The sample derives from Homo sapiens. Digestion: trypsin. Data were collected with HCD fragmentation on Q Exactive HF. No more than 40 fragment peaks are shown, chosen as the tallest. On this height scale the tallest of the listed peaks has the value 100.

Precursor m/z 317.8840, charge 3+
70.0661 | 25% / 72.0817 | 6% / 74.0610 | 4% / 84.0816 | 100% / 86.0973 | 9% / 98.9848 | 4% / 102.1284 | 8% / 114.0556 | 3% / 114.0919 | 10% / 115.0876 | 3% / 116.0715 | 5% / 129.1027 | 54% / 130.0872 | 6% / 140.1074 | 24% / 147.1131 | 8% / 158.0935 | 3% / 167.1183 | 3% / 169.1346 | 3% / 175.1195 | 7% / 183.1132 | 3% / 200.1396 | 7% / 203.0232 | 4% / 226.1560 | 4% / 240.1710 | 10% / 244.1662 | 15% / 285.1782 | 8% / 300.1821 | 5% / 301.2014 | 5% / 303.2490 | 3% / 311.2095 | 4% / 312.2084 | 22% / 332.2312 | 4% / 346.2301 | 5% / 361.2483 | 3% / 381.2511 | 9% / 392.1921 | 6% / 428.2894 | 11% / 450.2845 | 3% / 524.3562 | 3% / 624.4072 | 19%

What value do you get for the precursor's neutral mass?
From (m/z − 1.00728) × 3 we get 950.630 Da.

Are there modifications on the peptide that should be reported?
Yes, list propionylation on K6.

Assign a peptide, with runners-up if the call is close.
KAKPVK[Propionyl]PK
Reliability: fairly confident

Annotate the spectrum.
y1 +K at 147.1131 | y1 2+ at 74.0610 | y2 +P at 244.1662 | y3 +K[Propionyl] at 428.2894 | y5 +PV at 624.4072 | b2 +KA at 200.1396 | b5 +KPV at 524.3562 | y1-H2O at 129.1027 | y1-NH3 at 130.0872 | y2-H2O at 226.1560 | b2-NH3 at 183.1132 | b3-NH3 at 311.2095 | b6-NH3 2+ at 346.2301 | precursor-NH3 3+ at 312.2084 | int. PVK[Propionyl] at 381.2511 | P immonium at 70.0661 | V immonium at 72.0817 | K-NH3 immonium at 84.0816

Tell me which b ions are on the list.
b2 and b5.

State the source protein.
Histone H1.0 (H1-0, P07305), residues 175 to 182.

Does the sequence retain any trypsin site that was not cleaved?
1 missed: after K1.

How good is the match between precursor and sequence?
The theoretical m/z is 317.8832, which gives an error of +2.6 ppm.